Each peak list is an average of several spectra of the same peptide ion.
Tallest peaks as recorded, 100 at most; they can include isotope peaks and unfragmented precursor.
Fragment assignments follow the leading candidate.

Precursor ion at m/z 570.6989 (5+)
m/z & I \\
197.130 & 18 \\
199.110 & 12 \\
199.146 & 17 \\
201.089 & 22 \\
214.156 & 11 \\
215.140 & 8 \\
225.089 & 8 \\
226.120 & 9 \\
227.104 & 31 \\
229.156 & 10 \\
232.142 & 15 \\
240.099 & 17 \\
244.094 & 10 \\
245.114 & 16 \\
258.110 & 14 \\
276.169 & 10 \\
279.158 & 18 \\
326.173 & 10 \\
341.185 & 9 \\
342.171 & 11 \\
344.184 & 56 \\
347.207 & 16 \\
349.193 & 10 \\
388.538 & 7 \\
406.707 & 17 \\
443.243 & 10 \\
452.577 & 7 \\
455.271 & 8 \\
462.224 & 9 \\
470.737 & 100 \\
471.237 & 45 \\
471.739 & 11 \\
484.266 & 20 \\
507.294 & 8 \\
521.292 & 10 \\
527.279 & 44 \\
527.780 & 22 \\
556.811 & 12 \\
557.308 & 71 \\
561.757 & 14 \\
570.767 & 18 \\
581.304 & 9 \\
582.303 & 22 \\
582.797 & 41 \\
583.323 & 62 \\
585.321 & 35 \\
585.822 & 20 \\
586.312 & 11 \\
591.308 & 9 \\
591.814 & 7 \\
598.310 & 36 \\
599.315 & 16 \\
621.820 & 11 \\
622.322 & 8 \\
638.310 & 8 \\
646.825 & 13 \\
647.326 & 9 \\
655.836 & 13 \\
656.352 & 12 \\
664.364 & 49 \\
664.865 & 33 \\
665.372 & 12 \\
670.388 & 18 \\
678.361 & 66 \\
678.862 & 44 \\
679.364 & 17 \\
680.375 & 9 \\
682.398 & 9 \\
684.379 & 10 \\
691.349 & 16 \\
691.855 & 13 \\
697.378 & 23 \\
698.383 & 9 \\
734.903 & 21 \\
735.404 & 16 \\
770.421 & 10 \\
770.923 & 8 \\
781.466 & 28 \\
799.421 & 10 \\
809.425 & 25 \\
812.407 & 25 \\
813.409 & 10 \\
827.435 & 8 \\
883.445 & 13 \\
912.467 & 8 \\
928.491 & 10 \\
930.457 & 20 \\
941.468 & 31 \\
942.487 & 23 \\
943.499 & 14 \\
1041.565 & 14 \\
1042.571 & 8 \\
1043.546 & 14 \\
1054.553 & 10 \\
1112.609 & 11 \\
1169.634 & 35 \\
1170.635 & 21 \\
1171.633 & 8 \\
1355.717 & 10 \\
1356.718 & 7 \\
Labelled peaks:
470.737 → y9^2
678.361 → b12^2
471.237 → y9^2 iso1
678.862 → b12^2 iso1
527.279 → y10^2
582.797 → y11-NH3^2
598.310 → y5
1169.634 → b11
585.321 → b11^2
227.104 → b2-NH3
812.407 → y7
697.378 → y6
527.780 → y10^2 iso1
582.303 → y11-H2O^2
201.089 → internal AE
734.903 → b13^2
1170.635 → b11 iso1
585.822 → b11^2 iso1
484.266 → y4
679.364 → b12^2 iso2
240.099 → internal EQ-H2O
406.707 → y7^2
347.207 → y3
735.404 → b13^2 iso1
691.349 → y13^2
599.315 → y5 iso1
258.110 → internal EQ
691.855 → y13^2 iso1
655.836 → y12^2
646.825 → y12-H2O^2
883.445 → y8
656.352 → b18^3
556.811 → b10^2
471.739 → y9^2 iso2
1112.609 → b10
1355.717 → b12
349.193 → y6^2
521.292 → b9^2
244.094 → internal GAD
813.409 → y7 iso1
770.421 → b14^2
928.491 → b8
276.169 → y2
698.383 → y6 iso1
226.120 → b2-H2O
462.224 → y9-NH3^2
647.326 → y12-H2O^2 iso1
591.308 → y11^2
1171.633 → b11 iso2
770.923 → b14^2 iso1
452.577 → b12^3
591.814 → y11^2 iso1
1356.718 → b12 iso1
Candidates: {"DKTDRIQALAGWIAEQIGADVNHATR": "99%"}
Cleavages seen: 17 of 25 | Protein: Glycine--tRNA ligase beta subunit (glyS, P00961) | Position in protein: 363-388

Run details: The origin of the sample is Escherichia coli. Fragmentation was done with HCD.